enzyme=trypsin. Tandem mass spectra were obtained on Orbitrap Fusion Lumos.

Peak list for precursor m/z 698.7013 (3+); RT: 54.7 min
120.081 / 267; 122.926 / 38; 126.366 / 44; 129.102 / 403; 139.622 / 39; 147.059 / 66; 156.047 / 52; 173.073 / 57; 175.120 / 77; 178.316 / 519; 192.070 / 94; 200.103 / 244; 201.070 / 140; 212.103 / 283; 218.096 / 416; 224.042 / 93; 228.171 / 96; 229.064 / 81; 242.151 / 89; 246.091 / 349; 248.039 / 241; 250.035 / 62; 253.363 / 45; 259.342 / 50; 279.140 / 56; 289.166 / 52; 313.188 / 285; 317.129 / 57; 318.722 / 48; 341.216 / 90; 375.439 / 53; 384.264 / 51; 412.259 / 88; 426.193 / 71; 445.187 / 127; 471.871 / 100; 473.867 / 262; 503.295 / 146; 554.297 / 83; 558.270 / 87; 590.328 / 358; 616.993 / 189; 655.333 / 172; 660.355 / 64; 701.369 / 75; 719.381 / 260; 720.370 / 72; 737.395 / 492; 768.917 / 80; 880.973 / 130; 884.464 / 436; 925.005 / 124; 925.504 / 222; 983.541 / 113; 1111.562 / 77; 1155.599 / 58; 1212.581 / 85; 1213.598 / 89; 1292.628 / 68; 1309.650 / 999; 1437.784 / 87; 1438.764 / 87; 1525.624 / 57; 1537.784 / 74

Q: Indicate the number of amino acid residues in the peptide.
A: Peptide length = 19 residues.

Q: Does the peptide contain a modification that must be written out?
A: Yep: propionamide on C2.

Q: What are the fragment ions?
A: y1 (175.120), y2 (289.166), y4 (503.295), y5 (590.328), y6 (737.395), y7 (884.464), y8 (983.541), y10 (1155.599), y12 (1309.650), y12++ (655.333), y13++ (719.381), y14++ (768.917), y17++ (925.005), b2 (246.091), b3 (317.129), b4 (445.187), b5 (558.270), b11 (1111.562), y6-NH3 (720.370), y12-NH3 (1292.628), y16-NH3++ (880.973), a2 (218.096), int AQ (200.103), int PGG (212.103), int VK (228.171), int QL (242.151), int AQL (313.188), int AQLV (412.259), imm(F) (120.081), y17++ iso1 (925.504)

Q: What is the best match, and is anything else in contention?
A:
  AC(pam)AQLVKPGGDVFFSTLNR, probability 99%

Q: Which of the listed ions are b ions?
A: b2, b3, b4, b5 and b11.

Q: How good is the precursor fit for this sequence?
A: The computed m/z is 698.6982; the error is therefore +4.4 ppm.

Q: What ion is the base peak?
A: For m/z 1309.650, the assignment is y12: the last 12 residues (PGGDVFFSTLNR), charge 1+.

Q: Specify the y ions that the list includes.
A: y1, y2, y4, y5, y6, y7, y8, y10, y12, y13, y14 and y17.